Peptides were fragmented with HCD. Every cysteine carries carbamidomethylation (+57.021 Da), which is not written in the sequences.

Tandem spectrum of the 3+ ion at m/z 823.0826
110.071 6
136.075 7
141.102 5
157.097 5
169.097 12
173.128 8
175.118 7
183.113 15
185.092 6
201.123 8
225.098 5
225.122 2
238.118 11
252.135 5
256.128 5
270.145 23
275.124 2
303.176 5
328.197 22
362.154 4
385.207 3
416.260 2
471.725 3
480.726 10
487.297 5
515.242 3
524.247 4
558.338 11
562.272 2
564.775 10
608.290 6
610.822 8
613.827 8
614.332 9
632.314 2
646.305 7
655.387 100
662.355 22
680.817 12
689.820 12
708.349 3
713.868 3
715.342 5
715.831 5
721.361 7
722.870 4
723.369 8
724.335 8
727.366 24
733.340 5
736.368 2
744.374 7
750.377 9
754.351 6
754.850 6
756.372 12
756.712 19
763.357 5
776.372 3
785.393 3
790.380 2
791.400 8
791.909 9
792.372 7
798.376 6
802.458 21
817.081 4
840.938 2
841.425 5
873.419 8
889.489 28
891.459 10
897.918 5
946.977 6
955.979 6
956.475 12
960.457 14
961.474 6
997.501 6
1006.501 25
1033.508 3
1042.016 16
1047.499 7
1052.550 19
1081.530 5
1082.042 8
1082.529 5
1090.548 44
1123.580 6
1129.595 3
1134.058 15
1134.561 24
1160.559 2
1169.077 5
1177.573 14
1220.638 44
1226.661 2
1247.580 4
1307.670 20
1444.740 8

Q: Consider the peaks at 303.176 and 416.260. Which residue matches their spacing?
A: The peaks are 113.084 apart, matching leucine or isoleucine (L/I) with residue mass 113.084.

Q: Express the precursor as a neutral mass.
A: The neutral mass is 2466.226 Da, from (m/z − 1.00728) × 3.

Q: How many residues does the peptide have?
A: A total of 23 residues.

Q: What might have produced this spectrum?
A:
  LSSPATETVHHSPAYSFPAAIQR (confidence 99%)

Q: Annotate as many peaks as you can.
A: 175.12 (y1 +R), 303.18 (y2 +Q), 416.26 (y3 +I), 487.30 (y4 +A), 558.34 (y5 +A), 655.39 (y6 +P), 328.20 (y6++), 802.46 (y7 +F), 889.49 (y8 +S), 1052.55 (y9 +Y), 1123.58 (y10 +A), 1220.64 (y11 +P), 610.82 (y11++), 1307.67 (y12 +S), 1444.74 (y13 +H), 722.87 (y13++), 791.40 (y14++ +H), 840.94 (y15++ +V), 891.46 (y16++ +T), 955.98 (y17++ +E), 1006.50 (y18++ +T), 1042.02 (y19++ +A), 1090.55 (y20++ +P), 727.37 (y20+++), 1134.06 (y21++ +S), 756.37 (y21+++), 1177.57 (y22++ +S), 201.12 (b2 +LS), 385.21 (b4 +SP), 1160.56 (b11), 708.35 (b14++ +SPA), 713.87 (y13-H2O++), 946.98 (y17-H2O++), 997.50 (y18-H2O++), 1033.51 (y19-NH3++), 1081.53 (y20-H2O++), 1082.04 (y20-NH3++), 1169.08 (y22-NH3++), 183.11 (b2-H2O), 270.15 (b3-H2O), 897.92 (b17-H2O++), 173.13 (a2), 817.08 (p-H2O+++), 141.10 (internal PA-CO), 157.10 (internal SP-CO), 169.10 (internal PA), 185.09 (internal SP), 225.10 (internal HS), 238.12 (internal SPA-H2O), 256.13 (internal SPA), 275.12 (internal HH), 362.15 (internal HHS), 110.07 (Imm-H), 136.08 (Imm-Y), 723.37 (y13++ iso1), 756.71 (y21+++ iso1), 791.91 (y14++ iso1), 956.48 (y17++ iso1), 1134.56 (y21++ iso1)